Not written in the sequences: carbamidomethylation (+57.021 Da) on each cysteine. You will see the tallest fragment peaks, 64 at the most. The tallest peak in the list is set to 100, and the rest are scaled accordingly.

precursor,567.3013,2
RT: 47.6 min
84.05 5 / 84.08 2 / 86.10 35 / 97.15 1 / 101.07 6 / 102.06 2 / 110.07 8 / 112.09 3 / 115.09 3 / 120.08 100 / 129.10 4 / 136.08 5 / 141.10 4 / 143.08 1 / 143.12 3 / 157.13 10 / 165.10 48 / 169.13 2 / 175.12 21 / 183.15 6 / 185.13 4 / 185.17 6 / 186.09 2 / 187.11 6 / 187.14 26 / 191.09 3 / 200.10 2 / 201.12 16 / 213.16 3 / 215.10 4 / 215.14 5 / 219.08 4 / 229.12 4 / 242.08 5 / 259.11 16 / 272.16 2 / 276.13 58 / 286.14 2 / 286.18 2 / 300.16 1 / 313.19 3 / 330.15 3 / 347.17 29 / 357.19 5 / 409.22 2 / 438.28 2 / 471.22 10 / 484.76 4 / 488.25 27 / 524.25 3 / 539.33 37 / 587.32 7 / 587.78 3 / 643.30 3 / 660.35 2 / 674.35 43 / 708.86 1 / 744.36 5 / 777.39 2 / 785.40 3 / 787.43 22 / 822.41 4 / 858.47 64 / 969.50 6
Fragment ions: y1 +R 175.12 | y4 +PSE 488.25 | y5 +V 587.32 | y6 +S 674.35 | y7 +I 787.43 | y8 +A 858.47 | b2 +FQ 276.13 | b3 +A 347.17 | y4-NH3 471.22 | y9-NH3 969.50 | y9-H2O++ 484.76 | b2-NH3 259.11 | b3-NH3 330.15 | int(AI-CO) 157.13 | int(AI) 185.13 | int(SV) 187.11 | int(QA) 200.10 | int(IS) 201.12 | int(AIS) 272.16 | int(QAI) 313.19 | Imm-E-H2O 84.05 | Imm-L/I 86.10 | Imm-Q 101.07 | Imm-E 102.06 | Imm-R-NH3 112.09 | Imm-F 120.08
Peptide call: FQAISVPSER - 99%
Modified residues: none
Molecular formula: C50H80N14O16
Calculated monoisotopic mass: 1132.5877 Da
Mass error: +0.3 ppm
Intensity explained: 69%
Bond coverage: 6 of 9
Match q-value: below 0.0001
Protein match: Monooxygenase, FAD-binding protein (Pden_0546, A1AZG4)
Order not fixed by the main ion series: F1-Q2, P7-E9

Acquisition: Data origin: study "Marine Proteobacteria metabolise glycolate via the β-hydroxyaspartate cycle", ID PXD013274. Origin (species): Paracoccus denitrificans PD1222. Sample details: strain: PD1222; material: cells; time: mid-exponential phase; extract: SDS lysate, tryptic peptides (SP3). Protein digestion was performed with trypsin. Mass spectrometer used: Q Exactive.